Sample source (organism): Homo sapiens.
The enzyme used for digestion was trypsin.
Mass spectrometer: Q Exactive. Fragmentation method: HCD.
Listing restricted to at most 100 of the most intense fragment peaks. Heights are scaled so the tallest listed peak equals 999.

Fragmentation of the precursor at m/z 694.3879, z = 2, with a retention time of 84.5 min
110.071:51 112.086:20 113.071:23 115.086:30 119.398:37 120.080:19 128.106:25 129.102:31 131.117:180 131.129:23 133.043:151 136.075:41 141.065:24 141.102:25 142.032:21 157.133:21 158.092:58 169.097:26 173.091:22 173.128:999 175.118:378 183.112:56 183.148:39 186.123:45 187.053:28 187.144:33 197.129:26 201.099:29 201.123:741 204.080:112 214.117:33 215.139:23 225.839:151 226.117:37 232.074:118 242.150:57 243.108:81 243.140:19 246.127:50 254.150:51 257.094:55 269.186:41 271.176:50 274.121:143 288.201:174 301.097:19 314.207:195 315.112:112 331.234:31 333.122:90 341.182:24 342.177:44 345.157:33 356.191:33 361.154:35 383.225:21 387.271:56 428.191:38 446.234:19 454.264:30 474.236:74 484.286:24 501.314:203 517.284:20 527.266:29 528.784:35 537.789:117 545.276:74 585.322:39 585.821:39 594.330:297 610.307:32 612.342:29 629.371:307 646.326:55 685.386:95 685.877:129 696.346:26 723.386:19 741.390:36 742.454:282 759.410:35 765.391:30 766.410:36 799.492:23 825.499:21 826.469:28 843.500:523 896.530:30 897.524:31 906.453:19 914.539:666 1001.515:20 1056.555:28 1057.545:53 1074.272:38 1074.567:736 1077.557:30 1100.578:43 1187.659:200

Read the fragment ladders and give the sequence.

Given a precursor m/z of 694.3879 and a charge of 2+, the neutral mass equals 1386.761 Da.

The y ladder begins at 19.018 (water plus a proton) and is read from the C-terminus:
y1 175.118: +156.100 = R
y2 288.201: +113.083 = L/I
y3 387.271: +99.070 = V
y4 501.314: +114.043 = N
y5 629.371: +128.057 = Q
y6 742.454: +113.083 = L/I
y7 843.500: +101.046 = T
y8 914.539: +71.039 = A
y9 1074.567: +160.028 = C(+57.02)
y10 1187.659: +113.092 = L/I
From the final y ion to the full peptide (MH+): 200.11 = a gap that fits L/I + S, or T + V (order open)

The b ladder begins at 1.007 (a proton) and is read from the N-terminus:
b2 201.123: +200.116 = a gap that fits L/I + S, or T + V (order open)
b3 314.207: +113.084 = L/I
b4 474.236: +160.029 = C(+57.02)
b5 545.276: +71.040 = A
b6 646.326: +101.050 = T
b7 759.410: +113.084 = L/I
b9 1001.515: +242.105 = a gap that fits N + Q (order open)
b10 1100.578: +99.063 = V
Step from the last b ion to MH+ less water: 269.18 = a gap that fits L/I + R (order open)

Sequence with mass gaps: <200.116>LC(cam)ATLQNVLR. Read L as L or I.

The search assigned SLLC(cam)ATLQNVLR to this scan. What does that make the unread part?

SL weighs 200.116, for the gap of 200.116.
Whole peptide: calculated 1386.765 Da, measured 1386.761.

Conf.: almost certain
Ion assignments:
Imm-R-NH3	112.086
Imm-C(cam)	133.043
y1-NH3	158.092
internal AT	173.091
a2	173.128
y1	175.118
b2-H2O	183.112
internal NV-CO	186.123
internal TL-CO	187.144
internal TL-H2O	197.129
b2	201.123
internal C(cam)A-CO	204.080
internal NV	214.117
internal TL	215.139
internal C(cam)A	232.074
internal LQ	242.150
internal QN	243.108
internal LC(cam)-CO	246.127
y2-NH3	271.176
internal LC(cam)	274.121
y2	288.201
b3	314.207
internal C(cam)AT-H2O	315.112
internal C(cam)AT	333.122
internal QNV	342.177
internal LC(cam)A	345.157
internal LQN	356.191
y3	387.271
b4	474.236
y4-NH3	484.286
y4	501.314
b5-H2O	527.266
y9-H2O²⁺	528.784
y9²⁺	537.789
b5	545.276
y10-H2O²⁺	585.322
y10-NH3²⁺	585.821
y10²⁺	594.330
y5-NH3	612.342
y5	629.371
b6	646.326
p-H2O²⁺	685.386
p-NH3²⁺	685.877
b7-H2O	741.390
y6	742.454
b7	759.410
y7-H2O	825.499
y7-NH3	826.469
y7	843.500
y8-H2O	896.530
y8-NH3	897.524
y8	914.539
b9	1001.515
y9-H2O	1056.555
y9-NH3	1057.545
y9	1074.567
b10	1100.578
y10	1187.659